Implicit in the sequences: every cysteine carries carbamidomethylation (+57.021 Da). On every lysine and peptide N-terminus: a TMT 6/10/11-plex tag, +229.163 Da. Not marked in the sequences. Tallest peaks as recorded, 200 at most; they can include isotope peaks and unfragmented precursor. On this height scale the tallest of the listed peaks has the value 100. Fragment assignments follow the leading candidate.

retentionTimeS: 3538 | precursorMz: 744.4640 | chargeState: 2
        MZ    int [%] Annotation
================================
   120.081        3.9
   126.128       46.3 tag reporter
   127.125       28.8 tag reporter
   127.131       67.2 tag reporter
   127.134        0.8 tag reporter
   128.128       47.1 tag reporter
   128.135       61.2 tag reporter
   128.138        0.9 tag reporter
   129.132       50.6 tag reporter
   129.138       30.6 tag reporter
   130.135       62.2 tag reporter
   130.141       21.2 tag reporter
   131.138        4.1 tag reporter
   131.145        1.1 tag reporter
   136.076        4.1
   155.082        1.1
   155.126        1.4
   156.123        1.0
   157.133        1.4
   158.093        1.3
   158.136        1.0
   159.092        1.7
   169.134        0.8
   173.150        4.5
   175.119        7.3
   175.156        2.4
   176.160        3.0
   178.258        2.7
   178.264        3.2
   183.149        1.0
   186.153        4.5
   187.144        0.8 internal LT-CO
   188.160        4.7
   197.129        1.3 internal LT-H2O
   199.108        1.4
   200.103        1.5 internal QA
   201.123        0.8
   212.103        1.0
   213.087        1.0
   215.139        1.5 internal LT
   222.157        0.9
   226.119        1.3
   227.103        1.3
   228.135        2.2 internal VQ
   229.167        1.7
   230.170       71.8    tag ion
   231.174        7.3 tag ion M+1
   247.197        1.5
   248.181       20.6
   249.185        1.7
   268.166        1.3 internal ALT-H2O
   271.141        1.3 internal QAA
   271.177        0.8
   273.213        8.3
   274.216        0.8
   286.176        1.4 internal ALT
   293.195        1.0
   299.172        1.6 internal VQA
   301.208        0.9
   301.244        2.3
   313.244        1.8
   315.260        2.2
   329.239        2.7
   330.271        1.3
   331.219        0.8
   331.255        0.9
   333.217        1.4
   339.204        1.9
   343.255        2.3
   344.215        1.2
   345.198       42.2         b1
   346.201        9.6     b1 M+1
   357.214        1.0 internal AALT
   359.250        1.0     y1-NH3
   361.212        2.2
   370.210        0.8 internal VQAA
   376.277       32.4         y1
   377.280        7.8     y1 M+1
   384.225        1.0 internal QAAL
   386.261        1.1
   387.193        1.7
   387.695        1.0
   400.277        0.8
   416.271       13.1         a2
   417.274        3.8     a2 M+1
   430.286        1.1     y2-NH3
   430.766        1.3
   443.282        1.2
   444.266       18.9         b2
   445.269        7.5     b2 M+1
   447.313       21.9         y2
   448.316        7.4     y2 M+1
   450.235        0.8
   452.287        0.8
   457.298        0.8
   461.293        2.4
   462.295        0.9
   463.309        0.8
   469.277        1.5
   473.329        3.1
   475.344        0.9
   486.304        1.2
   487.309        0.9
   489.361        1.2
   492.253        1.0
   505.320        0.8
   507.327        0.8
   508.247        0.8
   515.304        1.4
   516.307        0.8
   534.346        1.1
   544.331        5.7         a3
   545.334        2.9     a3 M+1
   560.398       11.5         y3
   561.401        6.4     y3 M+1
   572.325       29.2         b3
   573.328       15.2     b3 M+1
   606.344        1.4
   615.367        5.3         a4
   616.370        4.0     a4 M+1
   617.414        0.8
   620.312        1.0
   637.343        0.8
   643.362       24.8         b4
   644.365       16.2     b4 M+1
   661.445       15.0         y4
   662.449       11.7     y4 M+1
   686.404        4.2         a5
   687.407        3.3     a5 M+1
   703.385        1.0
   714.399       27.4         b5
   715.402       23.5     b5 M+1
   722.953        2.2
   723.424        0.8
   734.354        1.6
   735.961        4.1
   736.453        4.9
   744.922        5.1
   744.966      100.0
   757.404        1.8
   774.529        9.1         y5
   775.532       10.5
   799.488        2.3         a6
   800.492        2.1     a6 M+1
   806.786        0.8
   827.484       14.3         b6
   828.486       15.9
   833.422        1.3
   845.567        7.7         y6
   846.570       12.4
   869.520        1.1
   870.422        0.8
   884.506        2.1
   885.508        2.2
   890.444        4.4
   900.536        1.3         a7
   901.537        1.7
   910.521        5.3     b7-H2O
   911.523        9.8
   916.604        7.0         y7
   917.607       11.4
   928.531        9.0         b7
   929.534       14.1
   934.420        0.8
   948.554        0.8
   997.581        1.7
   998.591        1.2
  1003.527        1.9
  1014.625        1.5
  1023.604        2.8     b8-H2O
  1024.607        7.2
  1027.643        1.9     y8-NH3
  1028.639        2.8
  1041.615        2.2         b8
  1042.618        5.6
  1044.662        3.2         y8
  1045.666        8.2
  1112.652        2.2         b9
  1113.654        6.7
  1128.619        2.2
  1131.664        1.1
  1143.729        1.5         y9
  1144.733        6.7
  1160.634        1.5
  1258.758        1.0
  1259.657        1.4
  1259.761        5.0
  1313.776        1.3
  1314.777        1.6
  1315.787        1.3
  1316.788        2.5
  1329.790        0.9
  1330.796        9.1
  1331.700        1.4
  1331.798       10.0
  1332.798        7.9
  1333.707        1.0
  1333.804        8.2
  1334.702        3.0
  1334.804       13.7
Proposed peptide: DVQAALTLAK
Probability correct: 0.99
Mods: only the fixed ones | Precursor mass error: +0.7 ppm | Share of listed intensity explained: 67% | Backbone bonds with an ion: 9 of 9 | Precursor neutral mass: 1486.913 Da | Residues whose order the peaks leave open: none

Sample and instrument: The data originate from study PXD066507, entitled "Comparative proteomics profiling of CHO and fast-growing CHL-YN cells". Material from Cricetulus griseus was analysed. Sample details: tmt channels: CHO-K1-IgG cells, CHL-YN-IgG cells, lung tissue (triplicates); fraction: 12. Proteolysis was carried out with trypsin. Peptides were fragmented with HCD and the spectra were recorded on Orbitrap Fusion Lumos.